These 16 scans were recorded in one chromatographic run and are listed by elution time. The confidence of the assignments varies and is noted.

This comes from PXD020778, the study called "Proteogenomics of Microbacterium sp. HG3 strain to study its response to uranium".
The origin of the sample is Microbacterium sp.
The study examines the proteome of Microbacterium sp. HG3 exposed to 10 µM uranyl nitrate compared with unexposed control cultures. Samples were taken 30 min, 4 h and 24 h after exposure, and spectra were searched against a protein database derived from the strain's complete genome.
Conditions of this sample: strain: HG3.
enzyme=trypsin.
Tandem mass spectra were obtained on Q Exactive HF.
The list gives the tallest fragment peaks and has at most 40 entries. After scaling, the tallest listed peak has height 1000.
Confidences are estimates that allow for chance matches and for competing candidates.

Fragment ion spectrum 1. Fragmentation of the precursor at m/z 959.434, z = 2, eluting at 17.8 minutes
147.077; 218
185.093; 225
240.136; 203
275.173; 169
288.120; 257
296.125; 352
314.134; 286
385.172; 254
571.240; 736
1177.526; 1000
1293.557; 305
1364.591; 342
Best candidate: VAPSEAADPTDETTEEKQ [0.60]
Neutral mass: 1916.853 Da
Identified fragments:
147.077; 218 "y1+"
185.093; 225 "unassigned"
240.136; 203 "unassigned"
275.173; 169 "y2+"
288.120; 257 "internal SEA"
296.125; 352 "internal PSE-H2O"
314.134; 286 "internal PSE"
385.172; 254 "internal APSE"
571.240; 736 "internal PSEAAD"
1177.526; 1000 "y10+"
1293.557; 305 "unassigned"
1364.591; 342 "unassigned"

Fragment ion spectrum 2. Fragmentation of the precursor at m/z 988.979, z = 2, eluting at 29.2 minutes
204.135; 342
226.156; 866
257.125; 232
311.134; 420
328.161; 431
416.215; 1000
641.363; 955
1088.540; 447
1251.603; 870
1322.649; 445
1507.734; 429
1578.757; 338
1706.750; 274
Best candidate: AAQGAANAAYGGDAFPKPDGK [0.90]
Calculated monoisotopic mass: 1975.9388 Da
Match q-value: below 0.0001
Neutral mass: 1975.943 Da
Identified fragments:
204.135; 342 "y2+"
226.156; 866 "internal PK"
257.125; 232 "internal AQG"
311.134; 420 "b4-NH3+"
328.161; 431 "b4+"
416.215; 1000 "y4+"
641.363; 955 "y6+"
1088.540; 447 "y11+"
1251.603; 870 "y12+"
1322.649; 445 "y13+"
1507.734; 429 "y15+"
1578.757; 338 "y16+"
1706.750; 274 "unassigned"

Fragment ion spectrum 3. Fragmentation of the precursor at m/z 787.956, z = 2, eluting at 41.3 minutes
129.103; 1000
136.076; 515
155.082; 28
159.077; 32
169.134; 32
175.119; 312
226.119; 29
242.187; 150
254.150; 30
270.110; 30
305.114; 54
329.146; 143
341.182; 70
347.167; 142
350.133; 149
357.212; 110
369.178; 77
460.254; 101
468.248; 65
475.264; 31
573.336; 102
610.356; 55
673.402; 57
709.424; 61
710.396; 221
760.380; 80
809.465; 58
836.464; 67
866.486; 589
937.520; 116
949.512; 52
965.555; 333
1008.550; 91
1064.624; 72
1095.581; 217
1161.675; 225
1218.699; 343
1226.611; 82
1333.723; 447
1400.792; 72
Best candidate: LKDGPVVGVHLLGDR [0.99]
Calculated monoisotopic mass: 1573.8940 Da
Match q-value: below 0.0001
Neutral mass: 1573.897 Da
Identified fragments:
129.103; 1000 "unassigned"
136.076; 515 "unassigned"
155.082; 28 "internal GP"
159.077; 32 "unassigned"
169.134; 32 "unassigned"
175.119; 312 "y1+"
226.119; 29 "unassigned"
242.187; 150 "b2+"
254.150; 30 "internal GPV"
270.110; 30 "internal DGP"
305.114; 54 "unassigned"
329.146; 143 "unassigned"
341.182; 70 "unassigned"
347.167; 142 "y3+"
350.133; 149 "unassigned"
357.212; 110 "b3+"
369.178; 77 "internal DGPV"
460.254; 101 "y4+"
468.248; 65 "unassigned"
475.264; 31 "unassigned"
573.336; 102 "y5+"
610.356; 55 "b6+"
673.402; 57 "unassigned"
709.424; 61 "b7+"
710.396; 221 "y6+"
760.380; 80 "unassigned"
809.465; 58 "y7+"
836.464; 67 "unassigned"
866.486; 589 "y8+"
937.520; 116 "unassigned"
949.512; 52 "unassigned"
965.555; 333 "y9+"
1008.550; 91 "unassigned"
1064.624; 72 "y10+"
1095.581; 217 "unassigned"
1161.675; 225 "y11+"
1218.699; 343 "y12+"
1226.611; 82 "unassigned"
1333.723; 447 "y13+"
1400.792; 72 "b14+"

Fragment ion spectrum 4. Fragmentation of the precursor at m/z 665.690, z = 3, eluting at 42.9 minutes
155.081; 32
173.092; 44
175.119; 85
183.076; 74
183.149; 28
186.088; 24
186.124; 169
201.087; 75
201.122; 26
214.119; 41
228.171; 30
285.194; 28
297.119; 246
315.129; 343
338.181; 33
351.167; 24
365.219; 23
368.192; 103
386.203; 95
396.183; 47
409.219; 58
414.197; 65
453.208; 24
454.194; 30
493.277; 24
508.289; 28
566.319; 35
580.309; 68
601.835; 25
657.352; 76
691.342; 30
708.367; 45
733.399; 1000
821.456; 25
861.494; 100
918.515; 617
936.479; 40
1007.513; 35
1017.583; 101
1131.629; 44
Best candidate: VKESM[Oxidation]KGVLADIQSGAFAK [0.90]
Calculated monoisotopic mass: 1994.0507 Da
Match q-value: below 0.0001
Neutral mass: 1994.048 Da
Identified fragments:
155.081; 32 "unassigned"
173.092; 44 "unassigned"
175.119; 85 "unassigned"
183.076; 74 "unassigned"
183.149; 28 "unassigned"
186.088; 24 "unassigned"
186.124; 169 "unassigned"
201.087; 75 "unassigned"
201.122; 26 "y2-NH3+"
214.119; 41 "unassigned"
228.171; 30 "b2+"
285.194; 28 "unassigned"
297.119; 246 "unassigned"
315.129; 343 "unassigned"
338.181; 33 "unassigned"
351.167; 24 "unassigned"
365.219; 23 "y3+"
368.192; 103 "unassigned"
386.203; 95 "unassigned"
396.183; 47 "unassigned"
409.219; 58 "unassigned"
414.197; 65 "unassigned"
453.208; 24 "unassigned"
454.194; 30 "unassigned"
493.277; 24 "y5+"
508.289; 28 "unassigned"
566.319; 35 "unassigned"
580.309; 68 "y6+"
601.835; 25 "unassigned"
657.352; 76 "unassigned"
691.342; 30 "y7-NH3+"
708.367; 45 "y7+"
733.399; 1000 "unassigned"
821.456; 25 "y8+"
861.494; 100 "unassigned"
918.515; 617 "unassigned"
936.479; 40 "y9+"
1007.513; 35 "y10+"
1017.583; 101 "unassigned"
1131.629; 44 "unassigned"

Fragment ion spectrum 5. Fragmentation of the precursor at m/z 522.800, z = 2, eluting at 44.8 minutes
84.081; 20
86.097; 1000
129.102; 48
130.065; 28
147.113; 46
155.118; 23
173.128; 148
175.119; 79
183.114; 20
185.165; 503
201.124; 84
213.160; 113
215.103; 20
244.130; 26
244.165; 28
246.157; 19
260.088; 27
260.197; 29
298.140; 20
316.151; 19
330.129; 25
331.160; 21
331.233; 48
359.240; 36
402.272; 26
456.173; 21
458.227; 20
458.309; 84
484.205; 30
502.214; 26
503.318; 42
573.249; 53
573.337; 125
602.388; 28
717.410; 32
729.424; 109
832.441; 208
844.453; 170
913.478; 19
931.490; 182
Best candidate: LVDDVTAAIK [0.99]
Calculated monoisotopic mass: 1043.5863 Da
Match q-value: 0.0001
Neutral mass: 1043.585 Da
Identified fragments:
84.081; 20 "immonium K-NH3"
86.097; 1000 "immonium L/I"
129.102; 48 "y1-H2O+"
130.065; 28 "unassigned"
147.113; 46 "y1+"
155.118; 23 "unassigned"
173.128; 148 "unassigned"
175.119; 79 "unassigned"
183.114; 20 "unassigned"
185.165; 503 "a2+"
201.124; 84 "unassigned"
213.160; 113 "b2+"
215.103; 20 "internal VD"
244.130; 26 "internal TAA"
244.165; 28 "unassigned"
246.157; 19 "unassigned"
260.088; 27 "unassigned"
260.197; 29 "y2+"
298.140; 20 "unassigned"
316.151; 19 "unassigned"
330.129; 25 "internal VDD"
331.160; 21 "unassigned"
331.233; 48 "y3+"
359.240; 36 "unassigned"
402.272; 26 "y4+"
456.173; 21 "unassigned"
458.227; 20 "unassigned"
458.309; 84 "unassigned"
484.205; 30 "unassigned"
502.214; 26 "unassigned"
503.318; 42 "y5+"
573.249; 53 "unassigned"
573.337; 125 "unassigned"
602.388; 28 "y6+"
717.410; 32 "y7+"
729.424; 109 "unassigned"
832.441; 208 "y8+"
844.453; 170 "unassigned"
913.478; 19 "unassigned"
931.490; 182 "unassigned"
Probably co-isolated: LSDGVDVLAR, 2+, precursor 522.79. Ions: y1+ 175.119, b2+ 201.124, y2+ 246.157, b3+ 316.151, y3+ 359.240, y4+ 458.309, y5+ 573.337, y7+ 729.424, y8+ 844.453, y9+ 931.490

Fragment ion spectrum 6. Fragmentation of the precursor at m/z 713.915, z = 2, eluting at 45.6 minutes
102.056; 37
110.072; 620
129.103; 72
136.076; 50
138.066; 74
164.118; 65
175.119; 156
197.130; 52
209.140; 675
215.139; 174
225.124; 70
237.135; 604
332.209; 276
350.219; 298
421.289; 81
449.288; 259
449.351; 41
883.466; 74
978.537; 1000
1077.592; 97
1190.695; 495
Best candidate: HVLVPNPIAPVDR [0.70]; alternatively HVLVEKAFTLNR [0.10]
More than one peptide fits the precursor and some of the fragments.
Neutral mass: 1425.815 Da
Identified fragments under the best match:
102.056; 37 "unassigned"
110.072; 620 "immonium H"
129.103; 72 "unassigned"
136.076; 50 "unassigned"
138.066; 74 "unassigned"
164.118; 65 "unassigned"
175.119; 156 "y1+"
197.130; 52 "internal VP"
209.140; 675 "a2+"
215.139; 174 "unassigned"
225.124; 70 "unassigned"
237.135; 604 "b2+"
332.209; 276 "b3-H2O+"
350.219; 298 "b3+"
421.289; 81 "a4+"
449.288; 259 "b4+"
449.351; 41 "unassigned"
883.466; 74 "unassigned"
978.537; 1000 "y9+"
1077.592; 97 "unassigned"
1190.695; 495 "y11+"

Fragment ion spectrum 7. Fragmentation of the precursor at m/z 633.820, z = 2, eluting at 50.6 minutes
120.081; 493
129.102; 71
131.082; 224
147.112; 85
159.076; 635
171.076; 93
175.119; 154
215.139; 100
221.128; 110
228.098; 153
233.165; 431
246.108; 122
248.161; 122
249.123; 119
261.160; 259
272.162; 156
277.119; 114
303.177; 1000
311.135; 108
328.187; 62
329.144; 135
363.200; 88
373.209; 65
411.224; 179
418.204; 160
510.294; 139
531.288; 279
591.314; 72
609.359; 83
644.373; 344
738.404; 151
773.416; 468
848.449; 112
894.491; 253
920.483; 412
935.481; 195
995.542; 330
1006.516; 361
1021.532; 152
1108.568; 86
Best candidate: TGSTFEIIDQR [0.99]
Calculated monoisotopic mass: 1265.6252 Da
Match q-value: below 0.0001
Neutral mass: 1265.625 Da
Identified fragments:
120.081; 493 "immonium F"
129.102; 71 "unassigned"
131.082; 224 "a2+"
147.112; 85 "unassigned"
159.076; 635 "b2+"
171.076; 93 "unassigned"
175.119; 154 "y1+"
215.139; 100 "unassigned"
221.128; 110 "internal TF-CO"
228.098; 153 "b3-H2O+"
233.165; 431 "unassigned"
246.108; 122 "b3+"
248.161; 122 "unassigned"
249.123; 119 "internal TF"
261.160; 259 "unassigned"
272.162; 156 "unassigned"
277.119; 114 "internal FE"
303.177; 1000 "y2+"
311.135; 108 "unassigned"
328.187; 62 "unassigned"
329.144; 135 "b4-H2O+"
363.200; 88 "unassigned"
373.209; 65 "unassigned"
411.224; 179 "unassigned"
418.204; 160 "y3+"
510.294; 139 "unassigned"
531.288; 279 "y4+"
591.314; 72 "unassigned"
609.359; 83 "unassigned"
644.373; 344 "y5+"
738.404; 151 "unassigned"
773.416; 468 "y6+"
848.449; 112 "unassigned"
894.491; 253 "unassigned"
920.483; 412 "y7+"
935.481; 195 "unassigned"
995.542; 330 "unassigned"
1006.516; 361 "unassigned"
1021.532; 152 "y8+"
1108.568; 86 "y9+"
Probably co-isolated: TGLTGVEVVYTK, 2+, precursor 633.85. Ions: y1+ 147.112, y2+ 248.161, b3+ 272.162, b4+ 373.209, y3+ 411.224, y4+ 510.294, y5+ 609.359, y6+ 738.404, y8+ 894.491, y9+ 995.542

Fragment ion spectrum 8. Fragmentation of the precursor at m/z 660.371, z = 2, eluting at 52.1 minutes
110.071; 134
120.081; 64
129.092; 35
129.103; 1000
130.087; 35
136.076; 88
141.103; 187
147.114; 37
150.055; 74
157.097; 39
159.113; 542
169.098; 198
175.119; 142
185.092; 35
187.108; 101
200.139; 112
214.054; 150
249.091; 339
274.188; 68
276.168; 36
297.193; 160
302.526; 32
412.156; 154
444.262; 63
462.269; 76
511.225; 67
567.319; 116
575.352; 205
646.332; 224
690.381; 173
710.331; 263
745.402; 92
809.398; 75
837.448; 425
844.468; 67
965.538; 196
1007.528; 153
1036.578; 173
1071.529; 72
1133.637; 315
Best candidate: SVPAKFDLSSLR [0.99]
Calculated monoisotopic mass: 1318.7245 Da
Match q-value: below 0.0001
Neutral mass: 1318.727 Da
Identified fragments:
110.071; 134 "unassigned"
120.081; 64 "immonium F"
129.092; 35 "unassigned"
129.103; 1000 "unassigned"
130.087; 35 "unassigned"
136.076; 88 "unassigned"
141.103; 187 "unassigned"
147.114; 37 "unassigned"
150.055; 74 "unassigned"
157.097; 39 "unassigned"
159.113; 542 "a2+"
169.098; 198 "b2-H2O+"
175.119; 142 "y1+"
185.092; 35 "unassigned"
187.108; 101 "b2+"
200.139; 112 "internal AK"
214.054; 150 "unassigned"
249.091; 339 "unassigned"
274.188; 68 "unassigned"
276.168; 36 "unassigned"
297.193; 160 "internal PAK"
302.526; 32 "unassigned"
412.156; 154 "unassigned"
444.262; 63 "y4-H2O+"
462.269; 76 "y4+"
511.225; 67 "unassigned"
567.319; 116 "y10++"
575.352; 205 "y5+"
646.332; 224 "unassigned"
690.381; 173 "y6+"
710.331; 263 "unassigned"
745.402; 92 "unassigned"
809.398; 75 "unassigned"
837.448; 425 "y7+"
844.468; 67 "unassigned"
965.538; 196 "y8+"
1007.528; 153 "unassigned"
1036.578; 173 "y9+"
1071.529; 72 "unassigned"
1133.637; 315 "y10+"
Probably co-isolated: TM[Oxidation]YVVPFSM[Oxidation]GR, 2+, precursor 660.31. Ions: b2+ 249.091, b3+ 412.156, b4+ 511.225, y6+ 710.331, y7+ 809.398, y9+ 1071.529

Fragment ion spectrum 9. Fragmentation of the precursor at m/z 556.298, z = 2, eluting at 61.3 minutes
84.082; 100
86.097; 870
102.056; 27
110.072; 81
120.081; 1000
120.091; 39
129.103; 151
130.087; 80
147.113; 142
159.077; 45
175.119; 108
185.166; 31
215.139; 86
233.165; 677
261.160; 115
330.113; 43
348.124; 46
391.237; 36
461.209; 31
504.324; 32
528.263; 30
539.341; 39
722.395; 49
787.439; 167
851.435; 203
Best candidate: FIEAM[Oxidation]IMIK [0.99]
Calculated monoisotopic mass: 1110.5817 Da
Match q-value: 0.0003
Neutral mass: 1110.581 Da
Identified fragments:
84.082; 100 "immonium K-NH3"
86.097; 870 "immonium L/I"
102.056; 27 "immonium E"
110.072; 81 "unassigned"
120.081; 1000 "immonium F"
120.091; 39 "unassigned"
129.103; 151 "y1-H2O+"
130.087; 80 "y1-NH3+"
147.113; 142 "y1+"
159.077; 45 "unassigned"
175.119; 108 "unassigned"
185.166; 31 "unassigned"
215.139; 86 "unassigned"
233.165; 677 "a2+"
261.160; 115 "b2+"
330.113; 43 "internal EAM[Oxidation]-H2O"
348.124; 46 "internal EAM[Oxidation]"
391.237; 36 "y3+"
461.209; 31 "internal IEAM[Oxidation]"
504.324; 32 "y4+"
528.263; 30 "unassigned"
539.341; 39 "unassigned"
722.395; 49 "y6+"
787.439; 167 "y7-CH4SO+"
851.435; 203 "y7+"

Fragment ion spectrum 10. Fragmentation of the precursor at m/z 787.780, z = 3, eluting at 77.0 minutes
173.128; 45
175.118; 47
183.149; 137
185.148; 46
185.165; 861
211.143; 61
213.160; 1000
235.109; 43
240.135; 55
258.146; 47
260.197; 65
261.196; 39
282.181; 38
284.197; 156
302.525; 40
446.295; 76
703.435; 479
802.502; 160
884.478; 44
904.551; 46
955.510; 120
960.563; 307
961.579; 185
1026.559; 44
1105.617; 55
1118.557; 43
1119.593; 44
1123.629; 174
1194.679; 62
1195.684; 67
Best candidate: VLAPLTEKESVAYGTVGSLSVLK [0.65]; alternatively VLAPLTDKETVAYGTVGSLSVLK [0.25]
More than one peptide fits the precursor and some of the fragments.
Neutral mass: 2360.318 Da
Identified fragments under the best match:
173.128; 45 "unassigned"
175.118; 47 "unassigned"
183.149; 137 "internal PL-CO"
185.148; 46 "unassigned"
185.165; 861 "a2+"
211.143; 61 "internal PL"
213.160; 1000 "b2+"
235.109; 43 "internal AY"
240.135; 55 "internal EK-H2O"
258.146; 47 "internal EK"
260.197; 65 "y2+"
261.196; 39 "unassigned"
282.181; 38 "internal LAP"
284.197; 156 "b3+"
302.525; 40 "unassigned"
446.295; 76 "y4+"
703.435; 479 "y7+"
802.502; 160 "y8+"
884.478; 44 "unassigned"
904.551; 46 "unassigned"
955.510; 120 "unassigned"
960.563; 307 "y10+"
961.579; 185 "unassigned"
1026.559; 44 "unassigned"
1105.617; 55 "y11-H2O+"
1118.557; 43 "unassigned"
1119.593; 44 "unassigned"
1123.629; 174 "y11+"
1194.679; 62 "y12+"
1195.684; 67 "y12+ isotope"

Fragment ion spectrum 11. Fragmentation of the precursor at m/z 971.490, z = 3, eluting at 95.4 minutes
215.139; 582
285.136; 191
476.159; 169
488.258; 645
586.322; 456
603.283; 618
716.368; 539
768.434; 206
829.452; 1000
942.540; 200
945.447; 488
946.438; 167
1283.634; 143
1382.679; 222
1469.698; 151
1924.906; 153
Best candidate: HFIGSILSAQDNVSSDADLILIDGQQR [0.90]
Calculated monoisotopic mass: 2911.4676 Da
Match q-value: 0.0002
Neutral mass: 2911.448 Da
Identified fragments:
215.139; 582 "unassigned"
285.136; 191 "b2+"
476.159; 169 "unassigned"
488.258; 645 "y4+"
586.322; 456 "unassigned"
603.283; 618 "y5+"
716.368; 539 "y6+"
768.434; 206 "b7+"
829.452; 1000 "y7+"
942.540; 200 "y8+"
945.447; 488 "unassigned"
946.438; 167 "unassigned"
1283.634; 143 "b12+"
1382.679; 222 "unassigned"
1469.698; 151 "unassigned"
1924.906; 153 "unassigned"

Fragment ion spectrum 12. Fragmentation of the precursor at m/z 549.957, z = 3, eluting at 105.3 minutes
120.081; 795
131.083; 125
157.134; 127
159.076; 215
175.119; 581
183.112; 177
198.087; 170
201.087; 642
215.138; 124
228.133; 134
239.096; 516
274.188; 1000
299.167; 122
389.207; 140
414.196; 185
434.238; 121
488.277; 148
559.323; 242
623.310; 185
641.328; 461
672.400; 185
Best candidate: FTLDELQEIAVDVR [0.90]
Calculated monoisotopic mass: 1646.8516 Da
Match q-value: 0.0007
Neutral mass: 1646.849 Da
Identified fragments:
120.081; 795 "immonium F"
131.083; 125 "unassigned"
157.134; 127 "unassigned"
159.076; 215 "unassigned"
175.119; 581 "y1+"
183.112; 177 "unassigned"
198.087; 170 "unassigned"
201.087; 642 "unassigned"
215.138; 124 "internal TL"
228.133; 134 "unassigned"
239.096; 516 "unassigned"
274.188; 1000 "y2+"
299.167; 122 "unassigned"
389.207; 140 "y3+"
414.196; 185 "unassigned"
434.238; 121 "unassigned"
488.277; 148 "y4+"
559.323; 242 "y5+"
623.310; 185 "unassigned"
641.328; 461 "unassigned"
672.400; 185 "y6+"

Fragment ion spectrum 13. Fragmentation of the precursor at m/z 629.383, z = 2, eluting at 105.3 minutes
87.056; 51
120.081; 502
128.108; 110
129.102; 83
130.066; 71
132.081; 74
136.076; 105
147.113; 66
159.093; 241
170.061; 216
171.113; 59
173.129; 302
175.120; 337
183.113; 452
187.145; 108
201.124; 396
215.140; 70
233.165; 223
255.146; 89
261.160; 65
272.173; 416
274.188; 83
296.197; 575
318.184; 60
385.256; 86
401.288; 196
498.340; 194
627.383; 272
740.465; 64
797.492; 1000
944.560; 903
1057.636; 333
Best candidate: VTLFGLEIIPR [0.99]
Calculated monoisotopic mass: 1256.7493 Da
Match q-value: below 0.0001
Neutral mass: 1256.751 Da
Identified fragments:
87.056; 51 "unassigned"
120.081; 502 "immonium F"
128.108; 110 "unassigned"
129.102; 83 "unassigned"
130.066; 71 "unassigned"
132.081; 74 "unassigned"
136.076; 105 "unassigned"
147.113; 66 "unassigned"
159.093; 241 "unassigned"
170.061; 216 "unassigned"
171.113; 59 "internal GL"
173.129; 302 "a2+"
175.120; 337 "y1+"
183.113; 452 "b2-H2O+"
187.145; 108 "internal TL-CO"
201.124; 396 "b2+"
215.140; 70 "internal TL"
233.165; 223 "internal LF-CO"
255.146; 89 "y2-NH3+"
261.160; 65 "internal LF"
272.173; 416 "y2+"
274.188; 83 "unassigned"
296.197; 575 "b3-H2O+"
318.184; 60 "internal LFG"
385.256; 86 "y3+"
401.288; 196 "unassigned"
498.340; 194 "y4+"
627.383; 272 "y5+"
740.465; 64 "y6+"
797.492; 1000 "y7+"
944.560; 903 "y8+"
1057.636; 333 "y9+"

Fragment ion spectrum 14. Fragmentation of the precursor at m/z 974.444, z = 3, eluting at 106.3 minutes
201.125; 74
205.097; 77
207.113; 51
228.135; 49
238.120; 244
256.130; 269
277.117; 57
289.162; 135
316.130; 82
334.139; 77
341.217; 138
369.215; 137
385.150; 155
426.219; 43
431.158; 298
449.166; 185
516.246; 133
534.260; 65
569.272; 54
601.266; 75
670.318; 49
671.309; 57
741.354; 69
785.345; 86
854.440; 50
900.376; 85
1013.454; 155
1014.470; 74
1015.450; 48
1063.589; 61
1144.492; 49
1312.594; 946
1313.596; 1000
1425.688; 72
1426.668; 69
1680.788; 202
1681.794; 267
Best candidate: EGFDIGFEMSGAPSALPAMIDNMNHGGR [0.90]
Calculated monoisotopic mass: 2920.2942 Da
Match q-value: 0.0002
Neutral mass: 2920.310 Da
Identified fragments:
201.125; 74 "unassigned"
205.097; 77 "y4-NH3++"
207.113; 51 "unassigned"
228.135; 49 "unassigned"
238.120; 244 "internal APS-H2O"
256.130; 269 "internal APS"
277.117; 57 "internal FE"
289.162; 135 "y3+"
316.130; 82 "b3-H2O+"
334.139; 77 "b3+"
341.217; 138 "unassigned"
369.215; 137 "internal PSAL"
385.150; 155 "unassigned"
426.219; 43 "y4+"
431.158; 298 "b4-H2O+"
449.166; 185 "b4+"
516.246; 133 "unassigned"
534.260; 65 "unassigned"
569.272; 54 "unassigned"
601.266; 75 "b6-H2O+"
670.318; 49 "unassigned"
671.309; 57 "y6+"
741.354; 69 "unassigned"
785.345; 86 "y7+"
854.440; 50 "unassigned"
900.376; 85 "y8+"
1013.454; 155 "y9+"
1014.470; 74 "unassigned"
1015.450; 48 "unassigned"
1063.589; 61 "unassigned"
1144.492; 49 "y10+"
1312.594; 946 "y12+"
1313.596; 1000 "y12+ isotope"
1425.688; 72 "y13+"
1426.668; 69 "unassigned"
1680.788; 202 "y16+"
1681.794; 267 "y16+ isotope"

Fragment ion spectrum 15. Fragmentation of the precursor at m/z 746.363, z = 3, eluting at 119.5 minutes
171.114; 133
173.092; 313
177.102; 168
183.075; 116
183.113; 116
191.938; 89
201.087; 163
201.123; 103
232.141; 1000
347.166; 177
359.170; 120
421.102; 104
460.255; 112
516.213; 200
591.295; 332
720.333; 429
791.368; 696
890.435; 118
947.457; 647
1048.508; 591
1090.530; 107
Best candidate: EAGFEVTDVAAVTGVAEMLDGR [0.90]
Calculated monoisotopic mass: 2236.0682 Da
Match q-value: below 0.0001
Neutral mass: 2236.067 Da
Identified fragments:
171.114; 133 "internal VA"
173.092; 313 "a2+"
177.102; 168 "unassigned"
183.075; 116 "b2-H2O+"
183.113; 116 "internal VT-H2O"
191.938; 89 "unassigned"
201.087; 163 "b2+"
201.123; 103 "internal VT"
232.141; 1000 "y2+"
347.166; 177 "y3+"
359.170; 120 "unassigned"
421.102; 104 "unassigned"
460.255; 112 "y4+"
516.213; 200 "b5-H2O+"
591.295; 332 "y5+"
720.333; 429 "y6+"
791.368; 696 "y7+"
890.435; 118 "y8+"
947.457; 647 "y9+"
1048.508; 591 "y10+"
1090.530; 107 "unassigned"

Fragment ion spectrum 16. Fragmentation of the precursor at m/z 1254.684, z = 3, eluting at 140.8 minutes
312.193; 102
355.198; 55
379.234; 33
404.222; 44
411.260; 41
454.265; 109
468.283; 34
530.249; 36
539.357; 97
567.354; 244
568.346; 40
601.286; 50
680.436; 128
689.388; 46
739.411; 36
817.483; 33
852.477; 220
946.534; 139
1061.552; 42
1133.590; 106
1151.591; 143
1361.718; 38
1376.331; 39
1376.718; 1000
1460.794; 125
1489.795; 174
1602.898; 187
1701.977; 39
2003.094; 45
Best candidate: IPTVGVIGDPDSPLVSLVDDAVLLPFADEKSVVQTR [0.98]
Calculated monoisotopic mass: 3761.0139 Da
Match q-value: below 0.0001
Neutral mass: 3761.030 Da
Identified fragments:
312.193; 102 "b3+"
355.198; 55 "internal PTVG"
379.234; 33 "unassigned"
404.222; 44 "y3+"
411.260; 41 "b4+"
454.265; 109 "internal PTVGV"
468.283; 34 "b5+"
530.249; 36 "unassigned"
539.357; 97 "a6+"
567.354; 244 "b6+"
568.346; 40 "unassigned"
601.286; 50 "unassigned"
680.436; 128 "b7+"
689.388; 46 "y6+"
739.411; 36 "unassigned"
817.483; 33 "y7+"
852.477; 220 "b9+"
946.534; 139 "y8+"
1061.552; 42 "y9+"
1133.590; 106 "b12-H2O+"
1151.591; 143 "b12+"
1361.718; 38 "b14+"
1376.331; 39 "unassigned"
1376.718; 1000 "y12+"
1460.794; 125 "b15+"
1489.795; 174 "y13+"
1602.898; 187 "y14+"
1701.977; 39 "y15+"
2003.094; 45 "unassigned"